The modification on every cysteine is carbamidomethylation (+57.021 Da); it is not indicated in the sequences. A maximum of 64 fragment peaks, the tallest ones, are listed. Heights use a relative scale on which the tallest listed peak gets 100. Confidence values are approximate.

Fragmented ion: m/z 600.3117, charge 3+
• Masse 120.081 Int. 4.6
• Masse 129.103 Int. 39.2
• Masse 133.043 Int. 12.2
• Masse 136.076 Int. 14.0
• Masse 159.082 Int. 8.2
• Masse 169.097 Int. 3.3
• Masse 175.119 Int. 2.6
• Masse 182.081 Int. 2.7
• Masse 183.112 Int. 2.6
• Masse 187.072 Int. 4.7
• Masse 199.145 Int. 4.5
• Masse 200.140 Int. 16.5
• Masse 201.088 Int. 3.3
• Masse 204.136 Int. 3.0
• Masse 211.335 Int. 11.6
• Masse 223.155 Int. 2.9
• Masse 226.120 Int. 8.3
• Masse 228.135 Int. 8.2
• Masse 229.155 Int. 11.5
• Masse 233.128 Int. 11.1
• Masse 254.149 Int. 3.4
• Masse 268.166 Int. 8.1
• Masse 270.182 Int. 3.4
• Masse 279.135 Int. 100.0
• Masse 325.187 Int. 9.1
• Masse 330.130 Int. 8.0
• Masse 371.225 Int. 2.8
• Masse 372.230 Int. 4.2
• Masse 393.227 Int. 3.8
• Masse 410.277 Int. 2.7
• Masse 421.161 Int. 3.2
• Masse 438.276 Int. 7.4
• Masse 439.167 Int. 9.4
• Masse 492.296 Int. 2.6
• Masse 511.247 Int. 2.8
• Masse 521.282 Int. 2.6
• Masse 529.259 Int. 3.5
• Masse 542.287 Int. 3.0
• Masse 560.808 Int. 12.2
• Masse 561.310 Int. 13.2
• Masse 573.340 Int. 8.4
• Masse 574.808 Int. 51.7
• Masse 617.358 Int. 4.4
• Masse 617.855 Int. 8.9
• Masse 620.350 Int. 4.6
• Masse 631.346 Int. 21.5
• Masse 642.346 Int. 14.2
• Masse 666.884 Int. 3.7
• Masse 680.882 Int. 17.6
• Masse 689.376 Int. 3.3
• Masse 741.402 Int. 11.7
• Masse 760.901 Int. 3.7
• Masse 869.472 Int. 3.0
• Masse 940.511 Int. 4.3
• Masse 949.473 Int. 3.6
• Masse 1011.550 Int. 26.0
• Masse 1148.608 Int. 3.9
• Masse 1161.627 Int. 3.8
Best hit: AKAEELVQAAHIVCPY
Match confidence: almost certain
Chemical formula: C80H127N21O24S; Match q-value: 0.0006; Protein match: Ohr, organic hydroperoxide resistance protein (ohr, Q579A6); Position in protein: 110-125; Species: Brucella abortus; Peptide ends: one end was not made by the enzyme
Fragment annotation: 182.081 -> y1+, 279.135 -> y2+, 439.167 -> y3+, 200.140 -> b2+, 529.259 -> b5+, 642.346 -> b6+, 869.472 -> b8+, 940.511 -> b9+, 1011.550 -> b10+, 1148.608 -> b11+, 574.808 -> b11++, 631.346 -> b12++, 680.882 -> b13++, 760.901 -> b14++, 183.112 -> b2-NH3+, 254.149 -> b3-NH3+, 511.247 -> b5-H2O+, 201.088 -> AE internal, 228.135 -> VQ internal, 330.130 -> AEE internal, 393.227 -> AAHI internal, 133.043 -> immonium C(cam), 136.076 -> immonium Y

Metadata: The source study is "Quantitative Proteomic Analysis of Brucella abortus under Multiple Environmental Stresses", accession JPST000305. Species: Brucella abortus. The sample: strain: 104-M; material: cells. Protease: trypsin. Measurements were performed with Q Exactive as the instrument.